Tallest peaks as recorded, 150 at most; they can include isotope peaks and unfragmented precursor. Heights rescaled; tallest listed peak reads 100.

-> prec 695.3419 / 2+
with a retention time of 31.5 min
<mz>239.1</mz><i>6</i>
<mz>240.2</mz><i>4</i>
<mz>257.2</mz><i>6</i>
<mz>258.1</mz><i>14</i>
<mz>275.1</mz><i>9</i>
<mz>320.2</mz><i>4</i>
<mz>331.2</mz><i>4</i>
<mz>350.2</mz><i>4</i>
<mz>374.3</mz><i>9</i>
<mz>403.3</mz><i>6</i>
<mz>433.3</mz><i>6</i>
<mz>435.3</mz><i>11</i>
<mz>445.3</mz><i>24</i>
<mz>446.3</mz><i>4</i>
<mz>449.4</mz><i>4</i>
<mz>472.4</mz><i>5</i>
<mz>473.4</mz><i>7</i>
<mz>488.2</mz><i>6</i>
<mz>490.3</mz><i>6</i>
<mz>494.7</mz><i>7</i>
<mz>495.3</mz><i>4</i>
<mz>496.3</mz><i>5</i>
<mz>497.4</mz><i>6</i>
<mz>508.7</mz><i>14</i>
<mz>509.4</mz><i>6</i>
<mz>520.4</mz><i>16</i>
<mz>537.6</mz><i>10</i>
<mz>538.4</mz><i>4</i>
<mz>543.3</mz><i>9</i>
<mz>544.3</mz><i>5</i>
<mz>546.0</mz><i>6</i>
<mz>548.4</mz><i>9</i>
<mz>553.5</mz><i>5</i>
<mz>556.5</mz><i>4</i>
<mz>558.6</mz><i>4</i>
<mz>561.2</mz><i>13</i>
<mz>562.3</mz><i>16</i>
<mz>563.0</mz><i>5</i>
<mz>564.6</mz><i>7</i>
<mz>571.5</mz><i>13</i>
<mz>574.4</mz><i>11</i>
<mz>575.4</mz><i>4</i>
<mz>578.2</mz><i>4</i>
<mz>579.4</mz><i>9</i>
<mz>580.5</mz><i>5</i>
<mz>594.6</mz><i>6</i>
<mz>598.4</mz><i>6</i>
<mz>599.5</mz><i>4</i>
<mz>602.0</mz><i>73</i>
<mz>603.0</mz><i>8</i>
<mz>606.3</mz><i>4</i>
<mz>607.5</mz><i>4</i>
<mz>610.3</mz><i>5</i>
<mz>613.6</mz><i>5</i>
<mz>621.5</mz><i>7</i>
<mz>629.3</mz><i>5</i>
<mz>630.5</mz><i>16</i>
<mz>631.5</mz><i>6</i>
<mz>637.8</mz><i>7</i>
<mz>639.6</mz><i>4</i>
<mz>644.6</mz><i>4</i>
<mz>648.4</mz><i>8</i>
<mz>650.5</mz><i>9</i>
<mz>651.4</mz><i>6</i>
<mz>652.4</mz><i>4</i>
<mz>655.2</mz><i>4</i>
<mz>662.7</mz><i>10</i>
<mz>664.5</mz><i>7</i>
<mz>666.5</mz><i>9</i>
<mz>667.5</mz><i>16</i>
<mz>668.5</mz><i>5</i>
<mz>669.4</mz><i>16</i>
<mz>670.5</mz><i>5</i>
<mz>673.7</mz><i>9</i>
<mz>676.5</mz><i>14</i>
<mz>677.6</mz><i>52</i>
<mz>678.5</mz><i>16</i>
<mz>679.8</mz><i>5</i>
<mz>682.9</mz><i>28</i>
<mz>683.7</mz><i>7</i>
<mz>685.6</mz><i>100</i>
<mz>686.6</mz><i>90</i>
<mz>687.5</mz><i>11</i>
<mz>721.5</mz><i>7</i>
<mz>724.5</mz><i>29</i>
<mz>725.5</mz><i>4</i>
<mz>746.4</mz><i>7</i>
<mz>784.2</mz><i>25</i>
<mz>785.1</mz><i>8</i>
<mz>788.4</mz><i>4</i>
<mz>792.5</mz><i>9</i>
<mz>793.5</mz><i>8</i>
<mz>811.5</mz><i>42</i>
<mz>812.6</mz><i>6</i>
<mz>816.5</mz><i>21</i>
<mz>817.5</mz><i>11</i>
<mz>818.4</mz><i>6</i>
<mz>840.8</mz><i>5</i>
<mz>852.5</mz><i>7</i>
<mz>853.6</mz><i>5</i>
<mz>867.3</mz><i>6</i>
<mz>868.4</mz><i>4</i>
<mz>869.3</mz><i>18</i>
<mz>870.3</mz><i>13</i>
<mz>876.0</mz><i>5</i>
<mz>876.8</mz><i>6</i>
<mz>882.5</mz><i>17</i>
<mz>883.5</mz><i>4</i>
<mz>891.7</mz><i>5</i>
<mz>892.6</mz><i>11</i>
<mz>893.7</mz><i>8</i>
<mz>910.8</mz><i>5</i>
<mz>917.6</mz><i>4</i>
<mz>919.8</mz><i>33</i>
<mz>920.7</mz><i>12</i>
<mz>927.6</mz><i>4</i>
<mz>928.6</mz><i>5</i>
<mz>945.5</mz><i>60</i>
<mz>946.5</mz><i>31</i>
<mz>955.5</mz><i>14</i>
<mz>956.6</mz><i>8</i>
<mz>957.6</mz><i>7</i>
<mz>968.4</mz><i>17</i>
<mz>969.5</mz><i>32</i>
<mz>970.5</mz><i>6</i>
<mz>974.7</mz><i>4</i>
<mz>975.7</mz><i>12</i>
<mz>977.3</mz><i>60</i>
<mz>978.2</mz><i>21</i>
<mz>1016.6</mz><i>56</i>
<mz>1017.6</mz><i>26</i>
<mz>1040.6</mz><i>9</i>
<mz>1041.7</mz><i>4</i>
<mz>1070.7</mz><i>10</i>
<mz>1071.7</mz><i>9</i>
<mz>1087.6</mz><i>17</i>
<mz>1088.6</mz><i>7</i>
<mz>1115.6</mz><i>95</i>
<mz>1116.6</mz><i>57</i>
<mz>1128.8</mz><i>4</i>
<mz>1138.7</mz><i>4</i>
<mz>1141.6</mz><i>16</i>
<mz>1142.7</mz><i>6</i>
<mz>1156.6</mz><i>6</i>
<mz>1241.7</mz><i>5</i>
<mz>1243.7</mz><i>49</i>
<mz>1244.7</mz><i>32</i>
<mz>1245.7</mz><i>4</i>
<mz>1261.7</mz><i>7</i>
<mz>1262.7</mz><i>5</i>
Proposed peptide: YRDYAFEAVQK, very strong, 99%
Elemental formula: C64H92N16O19; Monoisotopic mass: 1388.6725 Da; Matched intensity: 31%; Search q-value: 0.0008; Observed mass: 1388.669 Da
Interpreted peaks:
275.1: y2
320.2: b2
374.3: y3
435.3: b3
445.3: y4
446.3: y4 isotope
556.5: y5-H2O
574.4: y5
575.4: y5 isotope
598.4: b4
669.4: b5
670.5: b5 isotope
721.5: y6
792.5: y7
816.5: b6
817.5: b6 isotope
945.5: b7
946.5: b7 isotope
955.5: y8
956.6: y8 isotope
1016.6: b8
1017.6: b8 isotope
1070.7: y9
1087.6: a9
1115.6: b9
1116.6: b9 isotope
1243.7: b10
1244.7: b10 isotope

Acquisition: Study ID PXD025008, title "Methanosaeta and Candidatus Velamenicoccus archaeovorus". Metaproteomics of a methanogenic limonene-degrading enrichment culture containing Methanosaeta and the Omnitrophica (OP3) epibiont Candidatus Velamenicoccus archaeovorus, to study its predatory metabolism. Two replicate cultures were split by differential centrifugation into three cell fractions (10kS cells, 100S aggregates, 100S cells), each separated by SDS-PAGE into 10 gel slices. Digest: trypsin. Recorded with CID fragmentation (instrument: LTQ Orbitrap Velos). Fragment tolerance: 0.5 m/z.